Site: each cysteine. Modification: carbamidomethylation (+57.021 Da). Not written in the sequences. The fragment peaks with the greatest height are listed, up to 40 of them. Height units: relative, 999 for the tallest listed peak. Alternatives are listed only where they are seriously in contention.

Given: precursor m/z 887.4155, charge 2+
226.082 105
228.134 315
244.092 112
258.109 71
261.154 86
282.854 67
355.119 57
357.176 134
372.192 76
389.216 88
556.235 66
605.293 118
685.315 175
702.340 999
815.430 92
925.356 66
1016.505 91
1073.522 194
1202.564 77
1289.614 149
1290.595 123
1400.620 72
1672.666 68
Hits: {"INEQSEGSNLPSEQNK": 0.99}
Chemical formula: C71H116N22O31; Monoisotopic mass: 1772.8177 Da; Matched intensity: 89%; Cleavages seen: 11 of 15; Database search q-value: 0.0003; Residues whose order the peaks leave open: I1-N2, S8-N9, S12-E13, N15-K16
Fragment ions:
226.082 105 NE-H2O internal
228.134 315 b2+
244.092 112 NE internal
258.109 71 EQ internal
261.154 86 y2+
282.854 67 n/a
355.119 57 n/a
357.176 134 b3+
372.192 76 y3-NH3+
389.216 88 y3+
556.235 66 PSEQN internal
605.293 118 y5+
685.315 175 y6-NH3+
702.340 999 y6+
815.430 92 y7+
925.356 66 n/a
1016.505 91 y9+
1073.522 194 y10+
1202.564 77 y11+
1289.614 149 y12+
1290.595 123 n/a
1400.620 72 y13-NH3+
1672.666 68 n/a

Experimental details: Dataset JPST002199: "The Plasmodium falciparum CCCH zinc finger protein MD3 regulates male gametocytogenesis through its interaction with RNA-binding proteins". The protein sample was treated with trypsin for digestion. Ion dissociation was performed by HCD.